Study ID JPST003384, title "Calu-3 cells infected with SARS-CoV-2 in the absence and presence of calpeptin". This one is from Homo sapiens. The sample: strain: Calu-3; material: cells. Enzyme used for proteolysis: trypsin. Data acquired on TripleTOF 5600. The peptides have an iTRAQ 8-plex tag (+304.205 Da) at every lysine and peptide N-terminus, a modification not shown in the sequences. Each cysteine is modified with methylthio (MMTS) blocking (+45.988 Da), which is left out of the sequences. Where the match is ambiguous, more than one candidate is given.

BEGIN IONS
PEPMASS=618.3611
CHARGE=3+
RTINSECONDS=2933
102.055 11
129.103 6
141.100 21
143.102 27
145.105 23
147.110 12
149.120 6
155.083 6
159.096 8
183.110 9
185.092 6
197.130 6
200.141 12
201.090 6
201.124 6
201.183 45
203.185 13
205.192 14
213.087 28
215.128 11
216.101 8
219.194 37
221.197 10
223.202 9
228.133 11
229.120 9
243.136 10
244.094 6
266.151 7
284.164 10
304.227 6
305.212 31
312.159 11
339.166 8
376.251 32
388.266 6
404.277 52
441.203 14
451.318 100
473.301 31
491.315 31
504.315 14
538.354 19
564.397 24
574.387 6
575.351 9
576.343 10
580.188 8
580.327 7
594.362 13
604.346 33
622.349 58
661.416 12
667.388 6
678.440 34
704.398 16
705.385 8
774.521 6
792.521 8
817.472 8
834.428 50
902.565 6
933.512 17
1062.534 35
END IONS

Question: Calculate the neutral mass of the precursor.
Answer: Neutral mass = 3 × (m/z − 1.00728) = 1852.061 Da.

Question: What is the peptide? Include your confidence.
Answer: VSMPDVELNLK
Probability: 99%

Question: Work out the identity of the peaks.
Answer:
| m/z | ion |
|---|---|
| 102.055 | immonium E |
| 185.092 | int(PD-CO) |
| 213.087 | int(PD) |
| 228.133 | int(LN) |
| 305.212 | whole tag |
| 404.277 | b1 |
| 451.318 | y1 |
| 473.301 | b2-H2O |
| 491.315 | b2 |
| 564.397 | y2 |
| 594.362 | a3 |
| 604.346 | b3-H2O |
| 622.349 | b3 |
| 661.416 | y3-NH3 |
| 678.440 | y3 |
| 834.428 | b5 |
| 902.565 | y5-H2O |
| 1062.534 | b7 |

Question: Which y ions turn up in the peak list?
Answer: y1, y2 and y3.

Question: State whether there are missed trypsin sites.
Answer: Missed cleavages: none.

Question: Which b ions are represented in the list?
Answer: b1, b2, b3, b5 and b7.